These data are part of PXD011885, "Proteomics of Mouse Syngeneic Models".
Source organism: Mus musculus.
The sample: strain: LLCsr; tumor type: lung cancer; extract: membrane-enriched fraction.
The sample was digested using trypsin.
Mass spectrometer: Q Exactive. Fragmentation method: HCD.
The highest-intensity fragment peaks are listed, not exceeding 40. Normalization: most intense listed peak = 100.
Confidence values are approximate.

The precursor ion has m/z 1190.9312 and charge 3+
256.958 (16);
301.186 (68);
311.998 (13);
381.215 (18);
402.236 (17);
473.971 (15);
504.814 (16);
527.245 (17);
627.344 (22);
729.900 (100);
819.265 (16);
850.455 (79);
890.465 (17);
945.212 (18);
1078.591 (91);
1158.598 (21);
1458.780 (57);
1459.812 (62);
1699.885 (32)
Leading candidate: AMVADNSVGDIESPVTPSTPGSPPVSPGPLSPGATPGK, toss-up
What each peak is: [(301.186, "y3"), (381.215, "int SPPV"), (402.236, "y4"), (527.245, "int PSTPGS"), (627.344, "y7"), (729.900, "y16²⁺"), (850.455, "y19²⁺"), (1078.591, "y12"), (1458.780, "y16"), (1699.885, "y19")]